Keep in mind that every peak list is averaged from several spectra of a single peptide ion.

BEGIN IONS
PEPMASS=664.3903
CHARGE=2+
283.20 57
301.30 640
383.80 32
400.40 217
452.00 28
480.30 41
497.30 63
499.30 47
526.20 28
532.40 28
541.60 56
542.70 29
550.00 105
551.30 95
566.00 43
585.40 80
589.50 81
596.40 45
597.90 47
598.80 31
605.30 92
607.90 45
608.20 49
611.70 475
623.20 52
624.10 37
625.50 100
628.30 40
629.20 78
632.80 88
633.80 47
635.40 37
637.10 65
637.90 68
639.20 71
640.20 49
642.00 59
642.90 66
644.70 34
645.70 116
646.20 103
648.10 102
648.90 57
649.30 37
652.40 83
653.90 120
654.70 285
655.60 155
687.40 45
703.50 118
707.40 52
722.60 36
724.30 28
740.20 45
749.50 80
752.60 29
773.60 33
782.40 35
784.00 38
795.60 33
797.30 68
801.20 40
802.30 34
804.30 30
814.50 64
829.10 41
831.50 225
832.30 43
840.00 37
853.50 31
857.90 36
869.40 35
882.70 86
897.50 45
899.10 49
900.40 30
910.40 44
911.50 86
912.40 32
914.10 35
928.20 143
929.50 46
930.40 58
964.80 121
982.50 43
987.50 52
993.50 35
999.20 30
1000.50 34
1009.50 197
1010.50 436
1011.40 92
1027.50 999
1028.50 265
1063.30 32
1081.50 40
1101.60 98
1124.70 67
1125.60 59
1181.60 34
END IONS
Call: LLNGVQGFVVPGK (secure)
Mods: none
Elemental formula: C62H102N16O16
Theoretical neutral mass: 1326.7660 Da
Matched intensity: 47%
Bond coverage: 10 of 12
Protein: Brefeldin A resistance protein (bfr1, P41820)
Organism: Schizosaccharomyces pombe
Stretches of unproven order: G4-V5
Peak labels: 1027.50 is b10, 301.30 is y3, 1010.50 is b10-NH3, 1028.50 is b10 13C, 831.50 is y8, 400.40 is y4, 1009.50 is b10-H2O, 703.50 is y7, 646.20 is y6, 625.50 is b6, 1101.60 is y11, 551.30 is y11++, 1011.40 is b10-NH3 13C, 911.50 is b9-NH3, 1124.70 is b11, 814.50 is y8-NH3, 497.30 is b5, 1125.60 is b11 13C, 283.20 is y3-H2O, 987.50 is y10, 499.30 is y5, 480.30 is b5-NH3, 1181.60 is b12, 912.40 is b9-NH3 13C

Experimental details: This one is from Schizosaccharomyces pombe. Ion dissociation was performed by CID. Fragments were measured at unit resolution, so match them within 0.5 m/z.